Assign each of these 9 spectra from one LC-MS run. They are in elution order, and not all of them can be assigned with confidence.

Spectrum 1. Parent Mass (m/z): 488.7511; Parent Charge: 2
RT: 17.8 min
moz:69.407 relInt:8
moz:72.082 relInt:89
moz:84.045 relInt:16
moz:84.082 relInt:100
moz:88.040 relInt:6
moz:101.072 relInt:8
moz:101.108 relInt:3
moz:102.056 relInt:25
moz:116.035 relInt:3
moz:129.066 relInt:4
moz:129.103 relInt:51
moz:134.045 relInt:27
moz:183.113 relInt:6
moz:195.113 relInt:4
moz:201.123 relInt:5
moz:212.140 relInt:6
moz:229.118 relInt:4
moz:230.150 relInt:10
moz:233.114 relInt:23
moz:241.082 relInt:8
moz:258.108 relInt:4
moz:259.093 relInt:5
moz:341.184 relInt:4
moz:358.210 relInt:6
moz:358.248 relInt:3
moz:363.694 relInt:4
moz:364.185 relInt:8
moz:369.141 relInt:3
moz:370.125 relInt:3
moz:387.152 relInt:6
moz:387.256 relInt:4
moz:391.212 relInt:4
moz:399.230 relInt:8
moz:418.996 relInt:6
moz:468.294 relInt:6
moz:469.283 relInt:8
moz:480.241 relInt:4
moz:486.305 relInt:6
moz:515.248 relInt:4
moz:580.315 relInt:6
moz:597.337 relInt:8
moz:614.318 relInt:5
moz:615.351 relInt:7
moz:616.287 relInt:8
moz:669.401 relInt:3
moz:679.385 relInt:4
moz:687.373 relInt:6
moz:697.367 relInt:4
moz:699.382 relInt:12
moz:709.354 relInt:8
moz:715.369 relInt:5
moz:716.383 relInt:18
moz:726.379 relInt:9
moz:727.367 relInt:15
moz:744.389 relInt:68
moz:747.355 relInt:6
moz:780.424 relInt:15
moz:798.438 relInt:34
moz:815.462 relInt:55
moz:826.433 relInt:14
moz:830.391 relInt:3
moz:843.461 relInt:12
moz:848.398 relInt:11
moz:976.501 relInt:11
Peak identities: y1 (134.05), y2 (233.11), y6 (747.36), y7 (848.40), b2 (230.15), b3 (358.25), b4 (486.31), b5 (615.35), b6 (744.39), b7 (843.46), y1-H2O (116.04), y7-H2O (830.39), b2-H2O (212.14), b4-H2O (468.29), b4-NH3 (469.28), b5-H2O (597.34), b6-H2O (726.38), b6-NH3 (727.37), b6-H2O++ (363.69), b6-NH3++ (364.19), b7-NH3 (826.43), a1 (101.11), a7 (815.46), p-NH3++ (480.24), p (976.50), int(EV-CO) (201.12), int(EV) (229.12), int(EE-H2O) (241.08), int(QE) (258.11), int(EE) (259.09), int(TKQ) (358.21), int(QEE-H2O) (369.14), int(QEE) (387.15), int(KQEE) (515.25), imm V (72.08), imm E-H2O (84.05), imm K-NH3 (84.08), imm D (88.04), imm Q (101.07), imm E (102.06)
Best candidate: KTKQEEVD, 0.99
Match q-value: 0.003 | Source protein: Amelogenin, Y isoform (AMELY, Q99218)

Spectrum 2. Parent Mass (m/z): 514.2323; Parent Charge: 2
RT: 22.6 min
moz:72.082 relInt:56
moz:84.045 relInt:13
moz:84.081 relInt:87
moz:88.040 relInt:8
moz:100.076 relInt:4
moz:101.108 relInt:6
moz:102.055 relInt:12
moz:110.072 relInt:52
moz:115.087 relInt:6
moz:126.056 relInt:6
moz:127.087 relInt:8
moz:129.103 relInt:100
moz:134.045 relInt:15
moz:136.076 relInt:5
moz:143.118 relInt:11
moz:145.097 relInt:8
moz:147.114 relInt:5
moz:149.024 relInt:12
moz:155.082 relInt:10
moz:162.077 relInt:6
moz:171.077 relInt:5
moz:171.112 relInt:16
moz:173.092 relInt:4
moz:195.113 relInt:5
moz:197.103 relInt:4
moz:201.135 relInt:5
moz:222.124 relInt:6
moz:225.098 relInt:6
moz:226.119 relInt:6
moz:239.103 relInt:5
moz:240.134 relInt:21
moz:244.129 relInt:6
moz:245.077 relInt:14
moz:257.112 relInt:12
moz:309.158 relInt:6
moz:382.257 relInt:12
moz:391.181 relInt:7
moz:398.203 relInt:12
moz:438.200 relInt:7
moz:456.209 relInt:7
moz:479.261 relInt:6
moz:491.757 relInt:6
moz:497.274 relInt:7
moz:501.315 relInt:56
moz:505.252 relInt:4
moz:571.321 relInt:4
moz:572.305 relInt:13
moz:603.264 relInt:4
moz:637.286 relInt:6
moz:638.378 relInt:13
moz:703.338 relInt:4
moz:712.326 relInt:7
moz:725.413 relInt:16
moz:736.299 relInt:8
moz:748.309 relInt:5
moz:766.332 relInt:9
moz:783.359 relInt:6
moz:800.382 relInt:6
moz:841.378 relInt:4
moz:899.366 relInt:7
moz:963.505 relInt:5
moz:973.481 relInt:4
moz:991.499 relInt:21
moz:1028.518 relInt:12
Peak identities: y1 (134.05), y3 (391.18), y6 (736.30), y7 (899.37), b5 (637.29), y2-H2O (245.08), y5-H2O (603.26), a1 (101.11), imm E-H2O (84.05), imm K-NH3 (84.08), imm D (88.04), imm E (102.06), imm Y (136.08)
Best candidate: KYDTEKED, 0.90
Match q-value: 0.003 | Source protein: Matrix metalloproteinase-20 (MMP20, O60882)

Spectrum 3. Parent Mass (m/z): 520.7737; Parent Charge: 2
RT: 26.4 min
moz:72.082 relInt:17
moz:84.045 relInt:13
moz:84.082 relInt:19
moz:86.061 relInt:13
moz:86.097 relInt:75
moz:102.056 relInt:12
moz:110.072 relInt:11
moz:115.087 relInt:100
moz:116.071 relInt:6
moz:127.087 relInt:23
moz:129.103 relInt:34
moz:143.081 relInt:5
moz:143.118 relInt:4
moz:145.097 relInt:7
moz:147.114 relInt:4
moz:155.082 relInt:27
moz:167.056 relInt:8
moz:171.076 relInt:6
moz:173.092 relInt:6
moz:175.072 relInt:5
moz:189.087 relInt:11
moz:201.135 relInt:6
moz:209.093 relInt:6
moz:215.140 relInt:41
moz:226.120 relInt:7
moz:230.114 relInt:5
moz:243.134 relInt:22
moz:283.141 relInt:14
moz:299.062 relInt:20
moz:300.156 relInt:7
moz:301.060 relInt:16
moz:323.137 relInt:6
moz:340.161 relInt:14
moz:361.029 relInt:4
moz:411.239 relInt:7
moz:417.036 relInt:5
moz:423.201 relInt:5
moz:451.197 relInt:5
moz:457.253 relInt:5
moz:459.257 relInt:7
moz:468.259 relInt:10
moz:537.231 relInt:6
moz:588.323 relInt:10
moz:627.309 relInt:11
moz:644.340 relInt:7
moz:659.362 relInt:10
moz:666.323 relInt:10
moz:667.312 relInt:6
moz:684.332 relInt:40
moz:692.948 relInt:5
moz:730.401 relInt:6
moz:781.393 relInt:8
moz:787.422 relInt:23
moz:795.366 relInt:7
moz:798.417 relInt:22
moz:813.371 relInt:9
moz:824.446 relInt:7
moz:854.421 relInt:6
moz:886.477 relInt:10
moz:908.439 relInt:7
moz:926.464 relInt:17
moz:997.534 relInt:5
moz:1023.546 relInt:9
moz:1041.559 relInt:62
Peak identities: y1 (115.09), y4 (459.26), y6 (644.34), y8 (798.42), b2 (243.13), b3 (300.16), b9 (926.46), y2-H2O (226.12), y6-NH3 (627.31), y8-NH3 (781.39), b9-H2O (908.44), a2 (215.14), int(PGQ) (283.14), int(GPGQ) (340.16), int(PGQK) (411.24), imm E-H2O (84.05), imm K-NH3 (84.08), imm L/I (86.10), imm E (102.06)
Best candidate: IEGPGQKSEP-[-0.9840], 0.99
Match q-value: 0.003 | Source protein: Dentin sialophosphoprotein (DSPP, Q9NZW4)

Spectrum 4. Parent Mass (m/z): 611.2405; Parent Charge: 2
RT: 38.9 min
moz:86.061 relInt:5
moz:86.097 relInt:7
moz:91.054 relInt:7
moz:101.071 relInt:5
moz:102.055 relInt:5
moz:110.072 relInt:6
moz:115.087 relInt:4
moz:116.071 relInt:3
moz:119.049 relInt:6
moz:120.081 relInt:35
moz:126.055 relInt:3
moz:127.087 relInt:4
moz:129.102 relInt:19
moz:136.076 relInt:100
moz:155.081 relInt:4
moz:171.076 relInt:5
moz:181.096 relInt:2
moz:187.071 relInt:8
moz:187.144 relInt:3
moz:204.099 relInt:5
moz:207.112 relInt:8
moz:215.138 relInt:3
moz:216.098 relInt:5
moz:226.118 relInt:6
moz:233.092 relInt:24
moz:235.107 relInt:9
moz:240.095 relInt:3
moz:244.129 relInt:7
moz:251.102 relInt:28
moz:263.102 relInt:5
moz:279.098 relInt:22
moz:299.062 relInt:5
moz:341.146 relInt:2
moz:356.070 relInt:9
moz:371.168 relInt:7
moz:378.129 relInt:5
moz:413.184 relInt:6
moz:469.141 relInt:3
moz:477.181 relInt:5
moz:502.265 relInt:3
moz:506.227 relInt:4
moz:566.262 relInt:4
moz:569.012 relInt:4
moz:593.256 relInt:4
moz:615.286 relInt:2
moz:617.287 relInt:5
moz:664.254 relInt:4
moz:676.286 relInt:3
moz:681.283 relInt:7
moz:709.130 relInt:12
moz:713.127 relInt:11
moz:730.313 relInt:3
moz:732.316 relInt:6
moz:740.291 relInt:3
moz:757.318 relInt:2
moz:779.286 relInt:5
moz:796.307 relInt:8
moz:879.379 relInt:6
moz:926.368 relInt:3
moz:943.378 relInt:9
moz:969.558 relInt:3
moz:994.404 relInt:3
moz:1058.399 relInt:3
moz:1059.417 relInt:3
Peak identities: y2 (204.10), y5 (566.26), y6 (681.28), y6++ (341.15), y7 (796.31), y8 (943.38), y9 (1058.40), b2 (279.10), y2-NH3 (187.07), y6-CH4SO (617.29), y6-NH3 (664.25), y7-CH4SO (732.32), y7-NH3 (779.29), y8-CH4SO (879.38), y8-NH3 (926.37), y9-CH4SO (994.40), a2 (251.10), int(DF-CO) (235.11), int(DK) (244.13), int(DF) (263.10), int(DFD) (378.13), imm Q (101.07), imm F (120.08), imm Y (136.08)
Best candidate: YDFDDKSM[+15.9949]QG, 0.99
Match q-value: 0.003 | Source protein: Dentin sialophosphoprotein (DSPP, Q9NZW4)

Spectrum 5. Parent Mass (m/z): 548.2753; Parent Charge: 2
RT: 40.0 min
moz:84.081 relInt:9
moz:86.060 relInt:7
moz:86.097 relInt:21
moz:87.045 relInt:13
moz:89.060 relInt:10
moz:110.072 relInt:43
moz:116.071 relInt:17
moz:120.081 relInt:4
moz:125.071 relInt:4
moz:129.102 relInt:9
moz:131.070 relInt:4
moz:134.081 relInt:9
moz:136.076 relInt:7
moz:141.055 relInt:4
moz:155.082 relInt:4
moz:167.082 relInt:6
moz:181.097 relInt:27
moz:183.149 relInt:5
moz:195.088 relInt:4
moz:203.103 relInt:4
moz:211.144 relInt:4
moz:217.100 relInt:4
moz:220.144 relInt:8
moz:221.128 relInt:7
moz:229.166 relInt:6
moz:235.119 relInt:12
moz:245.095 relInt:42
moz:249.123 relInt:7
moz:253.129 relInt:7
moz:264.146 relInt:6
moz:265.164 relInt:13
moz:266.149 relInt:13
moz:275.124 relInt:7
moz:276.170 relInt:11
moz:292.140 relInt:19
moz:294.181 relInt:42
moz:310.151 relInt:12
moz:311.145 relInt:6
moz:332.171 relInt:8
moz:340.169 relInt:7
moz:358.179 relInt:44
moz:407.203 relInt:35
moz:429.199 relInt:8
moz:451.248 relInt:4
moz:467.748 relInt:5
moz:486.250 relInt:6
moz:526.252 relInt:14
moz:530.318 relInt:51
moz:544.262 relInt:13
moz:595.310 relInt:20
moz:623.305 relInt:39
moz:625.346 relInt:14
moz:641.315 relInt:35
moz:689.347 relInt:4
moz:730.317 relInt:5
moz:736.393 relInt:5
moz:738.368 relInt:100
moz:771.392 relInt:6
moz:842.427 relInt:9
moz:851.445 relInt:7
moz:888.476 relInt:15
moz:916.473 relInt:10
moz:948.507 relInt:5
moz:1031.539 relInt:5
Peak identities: y1 (116.07), y2 (253.13), y3 (310.15), y4 (407.20), y5 (544.26), y6 (641.32), y7 (738.37), y8 (851.45), y9 (948.51), b2 (245.10), b3 (358.18), b6 (689.35), y2-H2O (235.12), y3-H2O (292.14), b2-CH4SO (181.10), b3-CH4SO (294.18), b3-H2O (340.17), b6-CH4SO (625.35), b9-CH4SO (916.47), a2 (217.10), int(PG) (155.08), int(PL-CO) (183.15), int(GH) (195.09), int(PL) (211.14), int(PPH) (332.17), int(HPGH) (429.20), int(PHPGH) (526.25), int(PPHPGH) (623.31), imm L/I (86.10), imm H (110.07)
Best candidate: M[+15.9949]PLPPHPGHP, 0.99
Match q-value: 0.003

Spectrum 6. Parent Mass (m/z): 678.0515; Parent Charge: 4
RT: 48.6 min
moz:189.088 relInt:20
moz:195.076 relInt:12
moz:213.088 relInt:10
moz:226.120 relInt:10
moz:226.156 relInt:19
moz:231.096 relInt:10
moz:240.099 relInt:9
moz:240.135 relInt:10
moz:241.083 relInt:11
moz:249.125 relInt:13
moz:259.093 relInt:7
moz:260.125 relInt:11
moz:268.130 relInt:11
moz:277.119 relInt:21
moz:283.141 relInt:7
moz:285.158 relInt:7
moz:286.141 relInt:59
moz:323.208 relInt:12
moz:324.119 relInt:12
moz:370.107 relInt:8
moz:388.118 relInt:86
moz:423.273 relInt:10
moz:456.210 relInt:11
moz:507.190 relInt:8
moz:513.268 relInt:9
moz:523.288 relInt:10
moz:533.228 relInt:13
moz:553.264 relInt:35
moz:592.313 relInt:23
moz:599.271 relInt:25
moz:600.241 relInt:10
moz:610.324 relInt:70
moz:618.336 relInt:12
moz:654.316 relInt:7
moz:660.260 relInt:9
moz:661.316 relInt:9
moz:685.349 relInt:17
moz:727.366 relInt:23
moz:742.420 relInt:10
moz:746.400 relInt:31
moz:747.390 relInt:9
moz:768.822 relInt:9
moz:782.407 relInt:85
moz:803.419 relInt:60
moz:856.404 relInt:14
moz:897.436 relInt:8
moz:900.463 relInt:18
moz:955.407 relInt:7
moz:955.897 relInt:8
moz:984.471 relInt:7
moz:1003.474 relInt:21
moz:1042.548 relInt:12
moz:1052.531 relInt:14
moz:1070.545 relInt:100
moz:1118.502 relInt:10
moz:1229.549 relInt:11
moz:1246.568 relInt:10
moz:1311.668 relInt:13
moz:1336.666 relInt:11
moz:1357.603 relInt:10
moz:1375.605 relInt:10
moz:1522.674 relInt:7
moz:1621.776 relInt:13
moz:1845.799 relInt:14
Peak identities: y3 (260.13), y7 (685.35), y8 (782.41), y9 (897.44), b2 (259.09), y6-NH3++ (286.14), b2-H2O (241.08), b3-H2O (388.12), b15-NH3++ (955.90), a2 (231.10), int(PPK) (323.21), int(PKAES) (513.27), int(PPKAE) (523.29), int(PKEED) (599.27), int(PPKAES) (610.32)
Best candidate: EEM[+15.9949]FEQDFEKPKEEDPPKAESPG, 0.60; alternatively other, 0.40

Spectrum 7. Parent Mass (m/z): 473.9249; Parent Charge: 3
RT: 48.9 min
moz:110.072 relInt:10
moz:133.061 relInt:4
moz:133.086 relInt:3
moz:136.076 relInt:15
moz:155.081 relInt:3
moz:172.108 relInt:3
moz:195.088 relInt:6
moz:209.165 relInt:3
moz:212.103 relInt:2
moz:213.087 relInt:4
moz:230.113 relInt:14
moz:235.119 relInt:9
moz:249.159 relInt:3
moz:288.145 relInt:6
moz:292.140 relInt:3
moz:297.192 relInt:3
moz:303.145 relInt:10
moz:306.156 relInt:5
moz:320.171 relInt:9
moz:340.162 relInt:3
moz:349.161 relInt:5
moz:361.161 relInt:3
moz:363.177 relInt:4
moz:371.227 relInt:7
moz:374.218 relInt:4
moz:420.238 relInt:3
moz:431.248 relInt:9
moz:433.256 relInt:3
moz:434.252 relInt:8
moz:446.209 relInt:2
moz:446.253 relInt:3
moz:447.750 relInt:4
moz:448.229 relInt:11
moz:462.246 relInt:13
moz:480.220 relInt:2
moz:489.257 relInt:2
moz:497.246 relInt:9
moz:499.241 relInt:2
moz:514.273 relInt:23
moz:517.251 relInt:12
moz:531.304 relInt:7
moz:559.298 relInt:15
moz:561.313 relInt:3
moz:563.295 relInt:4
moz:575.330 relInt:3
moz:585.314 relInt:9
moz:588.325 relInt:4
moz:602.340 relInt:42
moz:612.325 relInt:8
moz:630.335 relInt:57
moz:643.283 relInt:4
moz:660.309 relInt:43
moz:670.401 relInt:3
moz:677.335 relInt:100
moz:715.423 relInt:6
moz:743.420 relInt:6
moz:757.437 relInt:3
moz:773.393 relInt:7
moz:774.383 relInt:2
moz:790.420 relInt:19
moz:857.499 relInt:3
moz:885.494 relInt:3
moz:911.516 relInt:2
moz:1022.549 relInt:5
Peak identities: y1 (133.06), y2 (230.11), y4 (514.27), y5 (677.34), y6 (790.42), b3 (306.16), b4 (363.18), b6 (517.25), b7 (630.34), b8 (743.42), y2-H2O (212.10), y2-NH3 (213.09), y3-H2O (340.16), y4-NH3 (497.25), y5-NH3 (660.31), y6-NH3 (773.39), b3-H2O (288.15), b6-H2O (499.24), b7-H2O (612.33), a6 (489.26), a7 (602.34), a8 (715.42), int(GP) (155.08), int(HG) (195.09), int(PH) (235.12), int(PHG) (292.14), int(YR) (320.17), int(HGPG) (349.16), int(IYR) (433.26), int(YRQ) (448.23), int(PHGPGL) (559.30), int(IYRQ) (561.31), imm H (110.07), imm Y (136.08)
Best candidate: APHGPGLIYRQPN, 0.90
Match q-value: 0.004 | Source protein: Alpha-2-HS-glycoprotein (AHSG, P02765)

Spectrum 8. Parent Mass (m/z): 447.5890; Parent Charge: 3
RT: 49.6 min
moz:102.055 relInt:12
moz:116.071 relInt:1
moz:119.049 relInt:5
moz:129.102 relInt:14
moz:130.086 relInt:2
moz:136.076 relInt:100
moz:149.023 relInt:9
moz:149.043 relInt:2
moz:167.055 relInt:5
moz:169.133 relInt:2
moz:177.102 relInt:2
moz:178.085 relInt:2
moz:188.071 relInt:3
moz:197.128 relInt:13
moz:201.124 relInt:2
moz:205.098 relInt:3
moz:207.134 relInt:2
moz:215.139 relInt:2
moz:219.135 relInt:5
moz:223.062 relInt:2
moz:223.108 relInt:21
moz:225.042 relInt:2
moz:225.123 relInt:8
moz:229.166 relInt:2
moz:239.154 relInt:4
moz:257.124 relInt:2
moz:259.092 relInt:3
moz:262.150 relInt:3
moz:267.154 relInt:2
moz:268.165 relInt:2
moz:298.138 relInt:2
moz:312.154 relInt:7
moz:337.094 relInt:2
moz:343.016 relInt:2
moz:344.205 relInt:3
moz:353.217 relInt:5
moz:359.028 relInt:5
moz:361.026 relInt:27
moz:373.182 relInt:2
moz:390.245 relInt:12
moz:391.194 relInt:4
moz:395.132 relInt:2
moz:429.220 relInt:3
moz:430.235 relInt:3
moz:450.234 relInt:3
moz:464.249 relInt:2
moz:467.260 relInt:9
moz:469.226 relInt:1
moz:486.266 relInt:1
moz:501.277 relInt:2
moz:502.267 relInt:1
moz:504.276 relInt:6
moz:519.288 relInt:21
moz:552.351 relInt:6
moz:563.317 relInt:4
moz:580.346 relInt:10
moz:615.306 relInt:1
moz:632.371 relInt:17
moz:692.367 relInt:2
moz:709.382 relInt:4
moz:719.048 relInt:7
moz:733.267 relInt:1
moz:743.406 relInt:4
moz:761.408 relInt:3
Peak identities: y3 (390.25), y4 (519.29), y5 (632.37), y6 (761.41), b2 (225.12), b3 (353.22), b4 (467.26), b5 (580.35), b6 (709.38), y1-H2O (129.10), y1-NH3 (130.09), y4-H2O (501.28), y6-H2O (743.41), b4-NH3 (450.23), b5-NH3 (563.32), b6-NH3 (692.37), a2 (197.13), a5 (552.35), int(ESR) (373.18), int(IESR) (486.27), imm E (102.06)
Best candidate: [-17.0265]-QLKNIEIESRK, 0.99
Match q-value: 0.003 | Source protein: Dentin matrix acidic phosphoprotein 1 (DMP1, Q13316)

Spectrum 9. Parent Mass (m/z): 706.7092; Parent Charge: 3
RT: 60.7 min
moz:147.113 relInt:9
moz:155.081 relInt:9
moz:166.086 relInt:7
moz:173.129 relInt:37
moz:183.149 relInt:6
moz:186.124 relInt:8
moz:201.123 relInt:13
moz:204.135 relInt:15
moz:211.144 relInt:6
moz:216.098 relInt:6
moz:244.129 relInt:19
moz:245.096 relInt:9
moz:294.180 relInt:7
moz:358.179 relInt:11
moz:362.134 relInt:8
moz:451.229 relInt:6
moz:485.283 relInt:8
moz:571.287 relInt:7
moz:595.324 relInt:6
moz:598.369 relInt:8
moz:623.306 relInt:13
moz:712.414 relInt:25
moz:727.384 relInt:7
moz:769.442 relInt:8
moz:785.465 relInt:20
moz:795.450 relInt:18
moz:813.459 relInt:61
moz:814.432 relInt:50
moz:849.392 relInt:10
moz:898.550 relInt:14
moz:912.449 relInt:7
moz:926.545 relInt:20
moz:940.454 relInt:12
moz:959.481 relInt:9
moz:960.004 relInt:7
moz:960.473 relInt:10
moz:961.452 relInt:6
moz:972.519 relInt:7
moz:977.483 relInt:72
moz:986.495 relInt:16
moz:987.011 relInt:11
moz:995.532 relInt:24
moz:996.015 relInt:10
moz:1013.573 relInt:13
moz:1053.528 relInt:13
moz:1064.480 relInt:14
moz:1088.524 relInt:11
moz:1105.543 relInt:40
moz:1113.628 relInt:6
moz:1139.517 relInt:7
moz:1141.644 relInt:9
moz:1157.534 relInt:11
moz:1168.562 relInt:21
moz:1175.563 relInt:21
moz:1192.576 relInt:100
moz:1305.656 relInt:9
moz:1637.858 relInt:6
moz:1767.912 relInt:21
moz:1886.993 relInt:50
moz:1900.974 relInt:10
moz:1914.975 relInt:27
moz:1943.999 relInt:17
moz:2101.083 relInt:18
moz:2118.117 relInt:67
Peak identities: y1 (147.11), y2 (204.14), y5 (571.29), y6 (727.38), y8 (977.48), y9 (1105.54), y10 (1192.58), y11 (1305.66), b2 (201.12), b4 (485.28), b5 (598.37), b6 (712.41), b7 (813.46), b8 (926.55), b9 (1013.57), b10 (1141.64), b15 (1767.91), b16 (1914.98), b17++ (986.50), y2-H2O (186.12), y9-NH3 (1088.52), y16-NH3 (1900.97), b7-H2O (795.45), a2 (173.13), a7 (785.47), a8 (898.55), a16 (1886.99), p (2118.12), int(NT) (216.10)
Best candidate: SLQRLNTLSQYSRYGFGK, 0.99
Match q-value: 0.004 | Source protein: Ameloblastin (AMBN, Q9NP70)

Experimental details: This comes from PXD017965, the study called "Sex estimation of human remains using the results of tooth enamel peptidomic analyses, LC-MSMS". The sample material stems from Homo sapiens. Sample details: material: tooth enamel (archaeological remains). Measurement was carried out with no protease digestion. Tandem mass spectra were obtained on Q Exactive.